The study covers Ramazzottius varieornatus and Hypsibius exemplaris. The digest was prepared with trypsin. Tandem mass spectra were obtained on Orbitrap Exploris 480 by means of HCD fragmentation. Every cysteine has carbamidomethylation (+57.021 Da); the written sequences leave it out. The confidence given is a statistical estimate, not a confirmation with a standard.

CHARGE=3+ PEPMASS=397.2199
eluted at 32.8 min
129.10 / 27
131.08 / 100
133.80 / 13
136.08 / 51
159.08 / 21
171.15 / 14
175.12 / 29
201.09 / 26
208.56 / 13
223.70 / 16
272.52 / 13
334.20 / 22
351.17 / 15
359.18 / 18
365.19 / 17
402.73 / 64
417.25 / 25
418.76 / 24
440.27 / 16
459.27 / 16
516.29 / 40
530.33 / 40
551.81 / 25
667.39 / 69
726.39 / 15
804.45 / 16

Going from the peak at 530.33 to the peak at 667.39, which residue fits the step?
The match is histidine (H): gap 137.06, residue mass 137.06.

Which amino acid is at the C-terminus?
Arginine [R].

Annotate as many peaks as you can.
| m/z | ion |
|---|---|
| 131.08 | a2 |
| 159.08 | b2 |
| 175.12 | y1 |
| 334.20 | y5^2 |
| 365.19 | internal-NLH |
| 402.73 | y6^2 |
| 417.25 | y3 |
| 459.27 | y7^2 |
| 516.29 | y8^2 |
| 530.33 | y4 |
| 551.81 | y9^2 |
| 667.39 | y5 |
| 804.45 | y6 |

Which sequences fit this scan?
{"SANLHHILER": "secure, 99%"}

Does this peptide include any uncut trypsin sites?
Count: 0.

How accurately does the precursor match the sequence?
Compared with the calculated m/z (397.2194), the error amounts to +1.3 ppm.

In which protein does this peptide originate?
K Homology domain-containing protein (RvY_11033-1, A0A1D1VJ67, Ramazzottius varieornatus), residues 310 to 319.

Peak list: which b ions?
b2.